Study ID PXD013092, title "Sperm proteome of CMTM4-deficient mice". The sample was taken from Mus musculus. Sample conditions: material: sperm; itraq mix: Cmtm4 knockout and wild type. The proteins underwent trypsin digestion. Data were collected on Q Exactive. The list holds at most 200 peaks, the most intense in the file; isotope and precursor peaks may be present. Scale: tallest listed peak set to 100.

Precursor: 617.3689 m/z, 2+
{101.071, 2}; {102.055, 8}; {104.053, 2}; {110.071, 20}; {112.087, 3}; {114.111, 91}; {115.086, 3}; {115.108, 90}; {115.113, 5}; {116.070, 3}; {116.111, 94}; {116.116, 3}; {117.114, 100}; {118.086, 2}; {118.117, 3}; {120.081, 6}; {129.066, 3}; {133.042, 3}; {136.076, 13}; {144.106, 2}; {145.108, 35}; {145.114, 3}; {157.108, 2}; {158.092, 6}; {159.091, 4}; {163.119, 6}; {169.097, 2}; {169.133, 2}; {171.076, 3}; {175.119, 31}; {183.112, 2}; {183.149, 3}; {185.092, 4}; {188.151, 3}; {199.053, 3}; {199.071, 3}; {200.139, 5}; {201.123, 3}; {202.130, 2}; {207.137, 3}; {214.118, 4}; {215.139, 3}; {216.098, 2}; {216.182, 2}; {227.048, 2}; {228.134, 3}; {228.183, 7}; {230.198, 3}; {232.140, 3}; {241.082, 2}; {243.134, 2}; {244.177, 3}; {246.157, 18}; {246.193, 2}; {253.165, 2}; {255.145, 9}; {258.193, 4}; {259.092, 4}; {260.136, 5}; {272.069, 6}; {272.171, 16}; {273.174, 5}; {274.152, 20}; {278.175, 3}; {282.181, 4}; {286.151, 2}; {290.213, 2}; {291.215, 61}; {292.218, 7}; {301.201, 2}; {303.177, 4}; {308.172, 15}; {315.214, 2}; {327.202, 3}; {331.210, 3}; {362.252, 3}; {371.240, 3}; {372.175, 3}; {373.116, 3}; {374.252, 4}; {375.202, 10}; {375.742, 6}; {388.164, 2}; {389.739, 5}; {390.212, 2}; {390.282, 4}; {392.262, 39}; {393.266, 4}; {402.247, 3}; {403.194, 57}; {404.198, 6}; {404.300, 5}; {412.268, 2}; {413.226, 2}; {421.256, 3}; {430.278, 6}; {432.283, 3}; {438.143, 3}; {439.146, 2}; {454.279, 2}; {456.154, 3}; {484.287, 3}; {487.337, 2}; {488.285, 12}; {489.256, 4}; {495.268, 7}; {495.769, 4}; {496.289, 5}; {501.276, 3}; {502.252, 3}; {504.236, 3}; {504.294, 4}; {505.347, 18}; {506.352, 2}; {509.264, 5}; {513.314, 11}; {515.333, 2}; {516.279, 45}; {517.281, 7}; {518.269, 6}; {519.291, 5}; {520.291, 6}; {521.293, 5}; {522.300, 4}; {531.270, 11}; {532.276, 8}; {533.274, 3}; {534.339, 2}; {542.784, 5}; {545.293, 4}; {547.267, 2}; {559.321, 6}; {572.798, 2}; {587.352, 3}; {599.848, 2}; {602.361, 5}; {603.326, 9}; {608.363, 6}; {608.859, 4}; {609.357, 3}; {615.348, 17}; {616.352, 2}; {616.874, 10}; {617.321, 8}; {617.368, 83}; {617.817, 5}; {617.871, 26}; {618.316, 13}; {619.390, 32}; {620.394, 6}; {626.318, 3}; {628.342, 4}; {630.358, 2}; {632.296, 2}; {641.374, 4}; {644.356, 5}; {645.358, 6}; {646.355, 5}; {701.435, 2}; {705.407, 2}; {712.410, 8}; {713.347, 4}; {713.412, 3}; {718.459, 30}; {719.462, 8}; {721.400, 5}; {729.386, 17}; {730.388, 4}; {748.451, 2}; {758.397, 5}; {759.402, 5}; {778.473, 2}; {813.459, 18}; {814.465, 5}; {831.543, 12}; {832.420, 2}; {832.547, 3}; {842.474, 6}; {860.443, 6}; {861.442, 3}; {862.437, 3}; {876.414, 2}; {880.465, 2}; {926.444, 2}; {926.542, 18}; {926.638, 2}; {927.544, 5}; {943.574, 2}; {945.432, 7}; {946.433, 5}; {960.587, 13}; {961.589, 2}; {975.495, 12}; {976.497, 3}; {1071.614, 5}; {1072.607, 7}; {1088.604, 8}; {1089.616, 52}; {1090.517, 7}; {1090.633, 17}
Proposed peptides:
- (itraq4)-EEIVNLTK(itraq4), secure
Formula: C49[13C]6H96N12[15N]2O17
Explained intensity: 58%
From protein: Cilia- and flagella-associated protein 58 (Cfap58, B2RW38)
Position in protein: 125-132
Observed mass: 1232.723 Da
Order not shown by the fragments: none
Peaks accounted for: [(291.215, "y1"), (392.262, "y2"), (505.347, "y3"), (619.390, "y4"), (718.459, "y5"), (831.543, "y6"), (960.587, "y7"), (274.152, "b1"), (403.194, "b2"), (516.279, "b3"), (615.348, "b4"), (729.386, "b5"), (842.474, "b6"), (374.252, "y2-H2O"), (487.337, "y3-H2O"), (602.361, "y4-NH3"), (701.435, "y5-NH3"), (246.157, "a1"), (375.202, "a2"), (488.285, "a3"), (587.352, "a4"), (608.363, "precursor-H2O++"), (617.368, "precursor++"), (200.139, "NL-CO internal"), (214.118, "VN internal"), (215.139, "LT internal"), (228.134, "NL internal"), (243.134, "EI internal"), (327.202, "IVN internal"), (102.055, "Imm-E"), (145.108, "cleaved tag"), (114.111, "tag reporter"), (115.108, "tag reporter"), (115.113, "tag reporter"), (116.111, "tag reporter"), (116.116, "tag reporter"), (117.114, "tag reporter"), (118.117, "tag reporter isotope"), (292.218, "y1 isotope"), (393.266, "y2 isotope"), (404.198, "b2 isotope"), (506.352, "y3 isotope"), (517.281, "b3 isotope"), (608.859, "precursor-H2O++ isotope"), (609.357, "precursor-H2O++ 2nd isotope"), (616.352, "b4 isotope"), (617.871, "precursor++ isotope"), (620.394, "y4 isotope"), (719.462, "y5 isotope"), (730.388, "b5 isotope"), (832.547, "y6 isotope"), (961.589, "y7 isotope")]